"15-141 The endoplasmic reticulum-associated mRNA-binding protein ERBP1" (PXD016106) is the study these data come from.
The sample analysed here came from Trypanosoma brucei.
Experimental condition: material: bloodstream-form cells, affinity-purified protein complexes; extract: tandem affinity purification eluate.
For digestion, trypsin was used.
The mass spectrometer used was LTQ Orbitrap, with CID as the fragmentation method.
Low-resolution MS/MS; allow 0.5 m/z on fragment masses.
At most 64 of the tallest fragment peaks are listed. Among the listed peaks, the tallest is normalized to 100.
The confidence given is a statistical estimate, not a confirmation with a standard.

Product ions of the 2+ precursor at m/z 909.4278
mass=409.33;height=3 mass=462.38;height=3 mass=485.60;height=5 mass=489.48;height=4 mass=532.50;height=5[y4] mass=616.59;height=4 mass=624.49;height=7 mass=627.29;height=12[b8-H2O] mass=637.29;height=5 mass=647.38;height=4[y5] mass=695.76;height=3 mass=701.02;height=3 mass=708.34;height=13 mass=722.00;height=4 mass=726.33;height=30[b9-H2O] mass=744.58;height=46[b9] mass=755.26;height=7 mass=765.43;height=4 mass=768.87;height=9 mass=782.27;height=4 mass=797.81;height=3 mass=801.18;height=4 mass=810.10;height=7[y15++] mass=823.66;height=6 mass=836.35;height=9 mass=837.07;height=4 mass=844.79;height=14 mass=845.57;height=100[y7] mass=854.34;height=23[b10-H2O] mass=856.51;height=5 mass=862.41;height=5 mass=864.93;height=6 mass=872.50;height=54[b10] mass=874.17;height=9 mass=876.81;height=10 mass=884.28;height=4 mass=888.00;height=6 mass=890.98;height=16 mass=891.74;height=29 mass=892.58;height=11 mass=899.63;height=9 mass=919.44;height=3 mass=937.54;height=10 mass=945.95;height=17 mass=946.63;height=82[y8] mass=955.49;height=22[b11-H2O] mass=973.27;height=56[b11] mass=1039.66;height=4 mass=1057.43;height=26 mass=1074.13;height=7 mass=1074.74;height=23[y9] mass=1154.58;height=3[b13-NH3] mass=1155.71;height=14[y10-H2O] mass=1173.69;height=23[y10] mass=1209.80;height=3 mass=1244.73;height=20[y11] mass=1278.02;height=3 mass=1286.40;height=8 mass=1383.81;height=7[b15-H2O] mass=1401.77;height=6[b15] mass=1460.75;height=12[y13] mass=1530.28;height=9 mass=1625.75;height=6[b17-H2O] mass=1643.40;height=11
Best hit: GAAASSEAVQTPTDDELR - 99%
Modifications: none
Error: -1.6 ppm
Organism: Trypanosoma brucei